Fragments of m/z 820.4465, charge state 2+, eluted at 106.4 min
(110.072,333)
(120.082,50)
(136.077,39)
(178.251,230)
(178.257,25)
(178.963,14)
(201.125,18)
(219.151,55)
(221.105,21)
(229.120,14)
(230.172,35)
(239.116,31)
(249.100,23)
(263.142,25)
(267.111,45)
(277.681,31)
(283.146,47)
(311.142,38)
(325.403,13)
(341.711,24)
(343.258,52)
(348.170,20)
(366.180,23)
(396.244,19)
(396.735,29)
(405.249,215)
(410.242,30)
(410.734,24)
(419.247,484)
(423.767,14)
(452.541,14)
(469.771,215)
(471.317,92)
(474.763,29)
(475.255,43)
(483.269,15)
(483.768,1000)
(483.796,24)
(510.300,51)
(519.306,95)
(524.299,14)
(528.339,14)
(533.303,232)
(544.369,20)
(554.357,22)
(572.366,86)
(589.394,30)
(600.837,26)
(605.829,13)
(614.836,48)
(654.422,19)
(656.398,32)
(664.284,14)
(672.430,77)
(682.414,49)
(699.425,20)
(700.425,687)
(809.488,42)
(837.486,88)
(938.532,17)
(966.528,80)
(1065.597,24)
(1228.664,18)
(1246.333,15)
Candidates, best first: {"[+229.1629]-LQTQHEVYFVF": "99%"}
Formula: C76[13C]4H115N16[15N]O20
Precursor mass error: +10.7 ppm
Intensity explained: 76%
Backbone bonds with an ion: 8 of 10
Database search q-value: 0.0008
Protein: Peptidase M42 family protein (Dhaf_2766, B8FX71)
Residues: 185-195
Protein's organism: Desulfitobacterium hafniense
Observed mass: 1638.878 Da
Specificity: one end was not made by the enzyme
Interpreted peaks: imm(H) (110.072), imm(F) (120.082), imm(Y) (136.077), EV-CO internal (201.125), EV internal (229.120), cleaved tag (230.172), HE-CO internal (239.116), HE-H2O internal (249.100), VY internal (263.142), HE internal (267.111), YF-CO internal (283.146), YF internal (311.142), b(1)+ (343.258), HEV-H2O internal (348.170), HEV internal (366.180), b(5)-H2O++ (410.242), b(5)-NH3++ (410.734), b(5)++ (419.247), b(2)+ (471.317), b(6)-H2O++ (474.763), b(6)-NH3++ (475.255), b(6)++ (483.768), b(7)-H2O++ (524.299), b(7)++ (533.303), a(3)+ (544.369), b(3)-H2O+ (554.357), b(3)+ (572.366), b(8)-H2O++ (605.829), b(8)++ (614.836), a(4)+ (672.430), b(4)-H2O+ (682.414), b(4)+ (700.425), a(5)+ (809.488), b(5)+ (837.486), a(6)+ (938.532), b(6)+ (966.528), b(7)+ (1065.597), b(8)+ (1228.664)

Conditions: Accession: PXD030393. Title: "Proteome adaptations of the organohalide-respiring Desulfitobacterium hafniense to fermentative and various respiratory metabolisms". Taxonomy: Desulfitobacterium hafniense DCB-2. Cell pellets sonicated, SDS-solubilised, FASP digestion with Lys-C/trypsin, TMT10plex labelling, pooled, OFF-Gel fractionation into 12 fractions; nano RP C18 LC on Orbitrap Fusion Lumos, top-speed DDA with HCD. Proteins were proteolysed with trypsin. Run on Orbitrap Fusion Lumos, fragmented with HCD.